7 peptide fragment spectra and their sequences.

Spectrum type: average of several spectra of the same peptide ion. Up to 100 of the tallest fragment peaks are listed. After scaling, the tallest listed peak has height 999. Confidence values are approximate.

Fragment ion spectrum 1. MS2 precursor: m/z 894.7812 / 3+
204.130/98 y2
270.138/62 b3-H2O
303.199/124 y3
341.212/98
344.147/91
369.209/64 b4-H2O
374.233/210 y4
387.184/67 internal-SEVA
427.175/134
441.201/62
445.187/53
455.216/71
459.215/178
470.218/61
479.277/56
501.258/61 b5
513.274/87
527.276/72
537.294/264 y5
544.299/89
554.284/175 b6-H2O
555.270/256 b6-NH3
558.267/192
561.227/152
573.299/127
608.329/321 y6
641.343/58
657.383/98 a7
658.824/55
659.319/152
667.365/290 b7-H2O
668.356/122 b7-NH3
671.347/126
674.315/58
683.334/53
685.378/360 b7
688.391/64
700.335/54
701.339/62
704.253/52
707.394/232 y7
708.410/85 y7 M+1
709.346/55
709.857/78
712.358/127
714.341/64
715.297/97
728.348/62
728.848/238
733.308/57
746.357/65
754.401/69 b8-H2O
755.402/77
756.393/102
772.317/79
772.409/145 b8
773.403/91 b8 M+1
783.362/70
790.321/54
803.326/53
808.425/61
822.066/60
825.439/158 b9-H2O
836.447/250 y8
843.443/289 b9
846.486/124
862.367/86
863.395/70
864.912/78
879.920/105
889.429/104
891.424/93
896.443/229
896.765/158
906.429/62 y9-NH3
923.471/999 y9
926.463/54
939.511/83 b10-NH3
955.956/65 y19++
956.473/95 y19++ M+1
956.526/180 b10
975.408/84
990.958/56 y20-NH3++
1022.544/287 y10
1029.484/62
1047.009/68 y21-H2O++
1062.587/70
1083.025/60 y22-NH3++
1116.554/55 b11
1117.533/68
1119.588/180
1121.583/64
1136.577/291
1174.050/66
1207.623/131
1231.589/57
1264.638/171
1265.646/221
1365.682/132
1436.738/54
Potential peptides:
1) ISSVNAISALC[+57.0215]EATGAN[+0.9840]VSEVAYAVGK (95%)
2) ISSVN[+0.9840]AISALC[+57.0215]EATGANVSEVAYAVGK (5%)
Cleavages seen: 15 of 26

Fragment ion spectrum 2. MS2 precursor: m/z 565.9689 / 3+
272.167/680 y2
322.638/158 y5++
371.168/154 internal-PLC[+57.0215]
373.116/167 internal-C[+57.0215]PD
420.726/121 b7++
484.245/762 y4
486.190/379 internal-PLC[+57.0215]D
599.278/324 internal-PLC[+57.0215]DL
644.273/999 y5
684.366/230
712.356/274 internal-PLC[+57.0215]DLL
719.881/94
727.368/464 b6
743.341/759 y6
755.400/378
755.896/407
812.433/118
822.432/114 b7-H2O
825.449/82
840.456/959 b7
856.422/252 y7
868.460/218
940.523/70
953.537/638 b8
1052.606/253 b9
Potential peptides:
1) IKPLC[+57.0215]DLLVC[+57.0215]PDPR (90%)
Cleavages seen: 6 of 13

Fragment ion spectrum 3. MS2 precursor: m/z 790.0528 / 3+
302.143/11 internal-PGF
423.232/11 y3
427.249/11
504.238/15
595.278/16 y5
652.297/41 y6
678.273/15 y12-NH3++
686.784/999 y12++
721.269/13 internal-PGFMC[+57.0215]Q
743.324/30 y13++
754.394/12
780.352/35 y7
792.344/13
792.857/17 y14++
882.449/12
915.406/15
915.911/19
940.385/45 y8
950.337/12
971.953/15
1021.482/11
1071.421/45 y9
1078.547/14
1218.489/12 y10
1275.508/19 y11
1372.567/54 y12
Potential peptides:
1) KGSAFHRVIPGFMC[+57.0215]QGGDFTR (99%)
Cleavages seen: 11 of 20

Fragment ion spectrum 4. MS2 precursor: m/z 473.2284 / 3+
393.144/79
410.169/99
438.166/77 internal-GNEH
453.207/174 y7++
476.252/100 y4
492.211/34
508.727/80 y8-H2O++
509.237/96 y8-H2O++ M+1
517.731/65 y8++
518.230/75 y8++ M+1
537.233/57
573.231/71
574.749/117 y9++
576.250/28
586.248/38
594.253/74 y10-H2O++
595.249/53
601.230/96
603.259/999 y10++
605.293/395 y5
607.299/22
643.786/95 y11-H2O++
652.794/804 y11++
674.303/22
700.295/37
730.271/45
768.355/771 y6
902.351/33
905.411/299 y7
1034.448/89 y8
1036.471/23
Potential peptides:
1) IVGNEHYETAQ[+0.9840]R (99%)
Cleavages seen: 8 of 11
Protein match: ATP synthase subunit beta, chloroplastic (atpB, P00827)

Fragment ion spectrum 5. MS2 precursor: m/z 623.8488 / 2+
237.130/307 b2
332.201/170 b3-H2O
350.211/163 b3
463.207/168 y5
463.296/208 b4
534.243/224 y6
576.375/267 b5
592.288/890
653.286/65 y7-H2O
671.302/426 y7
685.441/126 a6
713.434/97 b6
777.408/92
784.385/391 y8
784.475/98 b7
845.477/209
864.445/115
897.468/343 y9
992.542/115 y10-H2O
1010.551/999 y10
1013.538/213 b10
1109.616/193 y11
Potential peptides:
1) HVLLLHAGGDSK (99%)
Cleavages seen: 8 of 11

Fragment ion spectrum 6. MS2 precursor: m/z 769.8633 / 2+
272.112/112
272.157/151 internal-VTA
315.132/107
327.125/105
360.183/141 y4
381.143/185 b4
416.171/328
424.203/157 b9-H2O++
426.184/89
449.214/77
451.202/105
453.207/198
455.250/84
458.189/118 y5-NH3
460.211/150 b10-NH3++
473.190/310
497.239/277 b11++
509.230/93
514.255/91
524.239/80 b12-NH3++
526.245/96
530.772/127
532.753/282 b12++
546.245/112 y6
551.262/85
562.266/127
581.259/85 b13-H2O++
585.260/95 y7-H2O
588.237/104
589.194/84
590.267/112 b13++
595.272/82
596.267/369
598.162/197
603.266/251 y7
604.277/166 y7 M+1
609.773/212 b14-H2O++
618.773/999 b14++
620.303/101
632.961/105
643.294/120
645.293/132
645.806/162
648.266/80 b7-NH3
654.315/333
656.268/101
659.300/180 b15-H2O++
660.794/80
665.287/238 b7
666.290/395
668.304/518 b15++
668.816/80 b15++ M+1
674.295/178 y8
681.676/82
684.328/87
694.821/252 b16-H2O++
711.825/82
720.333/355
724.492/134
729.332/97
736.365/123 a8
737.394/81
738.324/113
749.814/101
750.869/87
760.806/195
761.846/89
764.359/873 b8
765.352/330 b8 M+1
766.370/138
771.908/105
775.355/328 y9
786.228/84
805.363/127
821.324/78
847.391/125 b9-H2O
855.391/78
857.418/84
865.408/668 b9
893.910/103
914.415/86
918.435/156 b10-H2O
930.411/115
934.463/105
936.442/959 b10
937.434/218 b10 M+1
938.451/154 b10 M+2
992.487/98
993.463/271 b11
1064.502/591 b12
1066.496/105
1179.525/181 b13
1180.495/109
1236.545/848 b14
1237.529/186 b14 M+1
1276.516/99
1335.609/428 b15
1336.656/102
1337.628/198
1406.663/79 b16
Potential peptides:
1) HAGDLGNVTAGADGVAN (99%)
Cleavages seen: 11 of 16

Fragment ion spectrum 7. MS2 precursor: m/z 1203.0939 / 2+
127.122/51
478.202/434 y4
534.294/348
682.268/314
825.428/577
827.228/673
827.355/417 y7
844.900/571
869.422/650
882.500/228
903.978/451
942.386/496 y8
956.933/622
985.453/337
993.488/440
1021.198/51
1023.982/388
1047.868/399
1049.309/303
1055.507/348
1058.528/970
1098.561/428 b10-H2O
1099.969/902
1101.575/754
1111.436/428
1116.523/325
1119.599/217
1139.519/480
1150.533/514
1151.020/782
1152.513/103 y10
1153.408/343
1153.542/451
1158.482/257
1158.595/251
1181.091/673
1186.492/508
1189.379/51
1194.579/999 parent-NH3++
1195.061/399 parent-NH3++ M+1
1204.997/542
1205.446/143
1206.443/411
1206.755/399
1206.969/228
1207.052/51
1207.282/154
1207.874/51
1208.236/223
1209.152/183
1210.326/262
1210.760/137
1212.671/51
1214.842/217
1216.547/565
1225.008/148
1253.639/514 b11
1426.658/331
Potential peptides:
1) KYEPTIGVEVHPLDFTTNC[+57.0215]GK (90%)
Cleavages seen: 4 of 20

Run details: The sample was obtained from Zea mays. Ions fragmented via CID.